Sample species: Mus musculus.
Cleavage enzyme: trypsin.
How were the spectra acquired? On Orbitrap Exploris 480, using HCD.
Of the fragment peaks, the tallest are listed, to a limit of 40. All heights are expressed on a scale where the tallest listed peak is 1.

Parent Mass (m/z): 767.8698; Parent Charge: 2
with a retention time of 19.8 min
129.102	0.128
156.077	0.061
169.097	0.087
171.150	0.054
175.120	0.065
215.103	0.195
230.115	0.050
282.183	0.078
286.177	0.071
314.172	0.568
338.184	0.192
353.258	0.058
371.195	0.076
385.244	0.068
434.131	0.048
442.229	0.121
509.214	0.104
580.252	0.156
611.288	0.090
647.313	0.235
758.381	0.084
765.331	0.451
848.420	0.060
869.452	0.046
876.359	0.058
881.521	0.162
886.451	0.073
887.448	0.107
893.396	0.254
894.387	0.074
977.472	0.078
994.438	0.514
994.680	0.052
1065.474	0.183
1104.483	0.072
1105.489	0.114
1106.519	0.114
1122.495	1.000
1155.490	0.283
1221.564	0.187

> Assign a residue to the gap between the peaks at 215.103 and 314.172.
The gap amounts to 99.069; the matching residue is valine (V) at residue mass 99.068.

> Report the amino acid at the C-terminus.
The residue is arginine (R).

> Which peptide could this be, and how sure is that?
VDVVGATQGQAGSCSR 99%

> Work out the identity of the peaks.
| m/z | ion |
|---|---|
| 175.120 | y1 +R |
| 509.214 | y5 |
| 580.252 | y6 +A |
| 765.331 | y8 +GQ |
| 893.396 | y9 +Q |
| 994.438 | y10 +T |
| 1065.474 | y11 +A |
| 1122.495 | y12 +G |
| 1221.564 | y13 +V |
| 611.288 | y13²⁺ |
| 215.103 | b2 +VD |
| 314.172 | b3 +V |
| 876.359 | y9-NH3 |
| 1104.483 | y12-H2O |
| 286.177 | a3 |
| 230.115 | int TQ |
| 371.195 | int DVVG |